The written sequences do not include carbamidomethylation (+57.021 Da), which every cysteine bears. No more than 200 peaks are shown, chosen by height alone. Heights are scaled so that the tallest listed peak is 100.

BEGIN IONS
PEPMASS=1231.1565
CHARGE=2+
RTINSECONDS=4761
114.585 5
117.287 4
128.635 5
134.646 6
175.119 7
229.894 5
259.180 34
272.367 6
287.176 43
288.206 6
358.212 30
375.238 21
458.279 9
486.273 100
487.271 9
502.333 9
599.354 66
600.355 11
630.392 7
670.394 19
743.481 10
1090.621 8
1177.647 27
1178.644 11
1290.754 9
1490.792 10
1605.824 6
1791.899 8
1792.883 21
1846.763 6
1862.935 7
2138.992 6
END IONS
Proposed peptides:
1. (+26)-LFAQLAGEDAEISAFELQTILR, highly likely, 90%
Precursor error: +3.4 ppm
Bonds covered: 15 of 21
From protein: Calpain-2 catalytic subunit (CAPN2, P17655)
Taxon: Homo sapiens
Peak labels: y1 = 175.119, y2 = 288.206, y4 = 502.333, y5 = 630.392, y6 = 743.481, y9 = 1090.621, y10 = 1177.647, y11 = 1290.754, y13 = 1490.792, y14 = 1605.824, y16 = 1791.899, y17 = 1862.935, b2 = 287.176, b3 = 358.212, b4 = 486.273, b5 = 599.354, b6 = 670.394, a2 = 259.180, a4 = 458.279, b4 M+1 = 487.271, b5 M+1 = 600.355, y10 M+1 = 1178.644

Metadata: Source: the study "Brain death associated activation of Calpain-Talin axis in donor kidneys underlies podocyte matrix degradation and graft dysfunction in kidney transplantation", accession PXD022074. Species: Homo sapiens. Sample conditions: run type: fraction series; material: kidney cortex biopsy, pooled; fraction: gel slice 09. The proteins had been digested by trypsin. Instrument for these spectra: Q Exactive HF.